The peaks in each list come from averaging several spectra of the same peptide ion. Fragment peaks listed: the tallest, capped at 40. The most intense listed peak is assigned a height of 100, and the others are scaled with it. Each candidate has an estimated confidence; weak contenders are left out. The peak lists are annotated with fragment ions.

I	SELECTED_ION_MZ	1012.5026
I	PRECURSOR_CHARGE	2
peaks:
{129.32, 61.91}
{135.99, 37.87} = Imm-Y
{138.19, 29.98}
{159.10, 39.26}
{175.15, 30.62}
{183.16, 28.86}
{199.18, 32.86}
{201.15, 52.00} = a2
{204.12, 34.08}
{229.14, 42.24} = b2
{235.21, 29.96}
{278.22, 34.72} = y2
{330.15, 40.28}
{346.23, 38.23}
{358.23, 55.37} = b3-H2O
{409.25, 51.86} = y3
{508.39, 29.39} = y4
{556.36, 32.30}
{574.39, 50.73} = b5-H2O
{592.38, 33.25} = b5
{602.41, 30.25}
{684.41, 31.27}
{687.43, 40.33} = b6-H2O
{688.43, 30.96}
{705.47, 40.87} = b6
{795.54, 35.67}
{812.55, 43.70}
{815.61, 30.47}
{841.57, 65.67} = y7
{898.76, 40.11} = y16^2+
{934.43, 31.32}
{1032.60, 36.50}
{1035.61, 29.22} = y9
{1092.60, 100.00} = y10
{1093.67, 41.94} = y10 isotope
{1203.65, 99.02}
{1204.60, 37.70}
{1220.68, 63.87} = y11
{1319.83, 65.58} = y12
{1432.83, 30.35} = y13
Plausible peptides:
  EVFSELVQGGHGYLVMMK - 99%
Molecular formula: C91H142N22O26S2
Share of listed intensity explained: 53%
Bond coverage: 10 of 17
Order not fixed by the main ion series: E1-V2, F3-E5, G10-H11, G12-L14, M17-K18

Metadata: Biological source: Zea mays. For these spectra the fragmentation method was HCD. Fragment m/z values are accurate only to about 0.5.